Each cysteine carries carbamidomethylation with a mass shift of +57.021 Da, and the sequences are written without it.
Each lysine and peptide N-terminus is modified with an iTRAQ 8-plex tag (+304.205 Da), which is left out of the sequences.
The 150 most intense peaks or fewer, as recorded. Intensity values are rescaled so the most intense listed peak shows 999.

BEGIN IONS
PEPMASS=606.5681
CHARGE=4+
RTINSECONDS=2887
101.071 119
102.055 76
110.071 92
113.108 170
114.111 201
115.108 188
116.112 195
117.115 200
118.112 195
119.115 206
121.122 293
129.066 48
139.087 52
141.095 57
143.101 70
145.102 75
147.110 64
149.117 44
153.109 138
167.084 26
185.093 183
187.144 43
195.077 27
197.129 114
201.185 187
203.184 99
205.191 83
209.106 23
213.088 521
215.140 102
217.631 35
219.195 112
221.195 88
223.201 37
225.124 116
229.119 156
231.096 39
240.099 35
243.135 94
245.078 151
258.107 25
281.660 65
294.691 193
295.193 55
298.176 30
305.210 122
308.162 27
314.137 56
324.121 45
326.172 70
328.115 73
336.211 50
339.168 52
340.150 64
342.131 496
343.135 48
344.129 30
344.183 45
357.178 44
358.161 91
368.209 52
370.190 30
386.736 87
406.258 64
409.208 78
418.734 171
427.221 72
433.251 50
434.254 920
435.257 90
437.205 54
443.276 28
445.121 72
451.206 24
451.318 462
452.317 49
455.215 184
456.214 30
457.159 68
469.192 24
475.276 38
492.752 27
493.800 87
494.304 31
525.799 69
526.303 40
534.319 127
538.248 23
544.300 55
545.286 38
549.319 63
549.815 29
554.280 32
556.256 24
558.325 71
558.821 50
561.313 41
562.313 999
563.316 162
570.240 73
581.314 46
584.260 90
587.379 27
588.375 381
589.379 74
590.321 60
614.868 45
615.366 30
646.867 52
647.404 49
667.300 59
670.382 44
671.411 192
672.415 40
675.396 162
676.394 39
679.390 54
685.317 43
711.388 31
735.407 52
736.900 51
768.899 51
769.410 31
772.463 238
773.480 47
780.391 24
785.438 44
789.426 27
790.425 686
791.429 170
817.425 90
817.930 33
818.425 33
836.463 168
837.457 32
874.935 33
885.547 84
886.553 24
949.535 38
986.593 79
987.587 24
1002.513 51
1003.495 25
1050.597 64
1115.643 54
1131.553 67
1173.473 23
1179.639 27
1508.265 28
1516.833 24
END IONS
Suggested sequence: EQLDPDELETITM[+15.9949]HK
Estimated confidence: firm, 99%
Elemental formula: C90[13C]14H171N25[15N]2O36S | Monoisotopic mass: 2422.2511 Da | Mass error: -3.2 ppm | Explained intensity: 82% | Bonds covered: 14 of 14 | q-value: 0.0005
What each peak is:
mz,ion
101.071,imm. Q
102.055,imm. E
110.071,imm. H
113.108,reporter
114.111,reporter
115.108,reporter
116.112,reporter
117.115,reporter
118.112,reporter
119.115,reporter
121.122,reporter
185.093,int DP-CO
187.144,int TI-CO
197.129,int TI-H2O
213.088,int DP
215.140,int TI
225.124,int EL-H2O
229.119,int LD
231.096,int ET
243.135,int EL
245.078,int DE
294.691,y2^2
295.193,y2^2 13C
305.210,cleaved tag
324.121,int PDE-H2O
326.172,int LDP
328.115,int DPD
336.211,y3-CH4SO^2
340.150,int DEL-H2O
342.131,int PDE
343.135,int PDE 13C
344.183,int LET
357.178,int QLD
358.161,int DEL
368.209,y3^2
386.736,y4-CH4SO^2
406.258,a1
418.734,y4^2
434.254,b1
435.257,b1 13C
443.276,y5-CH4SO^2
451.318,y1
452.317,y1 13C
455.215,int PDEL
456.214,int PDEL 13C
457.159,int DPDE
475.276,y5^2
493.800,y6-CH4SO^2
494.304,y6-CH4SO^2 13C
525.799,y6^2
526.303,y6^2 13C
534.319,a2
544.300,b2-H2O
545.286,y11^3
558.325,y7-CH4SO^2
558.821,y7-CH4SO^2 13C
562.313,b2
563.316,b2 13C
581.314,y7-H2O^2
584.260,int PDELE
588.375,y2
589.379,y2 13C
590.321,y7^2
614.868,y8-CH4SO^2
615.366,y8-CH4SO^2 13C
646.867,y8^2
647.404,a3
671.411,y3-CH4SO
672.415,y3-CH4SO 13C
675.396,b3
676.394,b3 13C
679.390,y9-CH4SO^2
711.388,y9^2
735.407,y3
736.900,y10-CH4SO^2
768.899,y10^2
769.410,y10^2 13C
772.463,y4-CH4SO
790.425,b4
791.429,b4 13C
817.425,y11^2
817.930,y11^2 13C
818.425,y11^2 13C2
836.463,y4
837.457,y4 13C
874.935,y12^2
885.547,y5-CH4SO
886.553,y5-CH4SO 13C
949.535,y5
986.593,y6-CH4SO
987.587,y6-CH4SO 13C
1002.513,b6
1050.597,y6
1115.643,y7-CH4SO
1131.553,b7
1179.639,y7

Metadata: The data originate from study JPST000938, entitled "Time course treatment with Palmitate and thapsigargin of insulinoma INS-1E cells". The biological material was derived from Rattus rattus. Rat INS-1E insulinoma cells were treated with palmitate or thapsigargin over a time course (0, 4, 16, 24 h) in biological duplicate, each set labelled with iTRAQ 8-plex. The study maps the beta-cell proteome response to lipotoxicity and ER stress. The digestion used trypsin. These are HCD spectra acquired on LTQ Orbitrap Velos.